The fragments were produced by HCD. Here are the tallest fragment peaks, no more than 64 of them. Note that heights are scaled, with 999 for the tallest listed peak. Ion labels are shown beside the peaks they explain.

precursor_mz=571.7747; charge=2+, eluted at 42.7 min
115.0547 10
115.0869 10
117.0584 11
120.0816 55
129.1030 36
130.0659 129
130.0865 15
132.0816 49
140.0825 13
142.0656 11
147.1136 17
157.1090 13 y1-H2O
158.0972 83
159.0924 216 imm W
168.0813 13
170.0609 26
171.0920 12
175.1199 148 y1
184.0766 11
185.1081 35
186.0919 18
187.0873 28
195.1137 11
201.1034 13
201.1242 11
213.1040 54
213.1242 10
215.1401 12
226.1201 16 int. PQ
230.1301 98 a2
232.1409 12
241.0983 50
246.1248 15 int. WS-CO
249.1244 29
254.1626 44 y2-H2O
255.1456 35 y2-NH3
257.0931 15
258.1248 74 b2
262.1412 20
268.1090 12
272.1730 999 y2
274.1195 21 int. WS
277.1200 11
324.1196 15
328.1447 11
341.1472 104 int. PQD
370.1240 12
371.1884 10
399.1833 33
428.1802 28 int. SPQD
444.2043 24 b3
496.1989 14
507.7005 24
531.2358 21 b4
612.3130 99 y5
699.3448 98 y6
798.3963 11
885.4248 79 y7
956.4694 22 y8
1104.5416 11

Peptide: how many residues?
The peptide has 9 residues.

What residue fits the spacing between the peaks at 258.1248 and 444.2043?
Spacing 186.0795 -> tryptophan (W), residue mass 186.0793.

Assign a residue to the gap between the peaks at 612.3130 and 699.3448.
Delta = 87.0318; match: serine (S) (residue mass 87.0320).

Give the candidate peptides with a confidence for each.
- WAWSPQDPR [very strong]

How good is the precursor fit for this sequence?
Theory gives m/z 571.7725; the error is then +3.8 ppm.

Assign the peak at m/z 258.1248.
The ion b2 accounts for m/z 258.1248: the first 2 residues (WA), charge 1+.

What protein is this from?
LBH domain-containing protein 1 (LBHD1, Q9BQE6), residues 132 to 140.

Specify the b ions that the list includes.
b2, b3 and b4.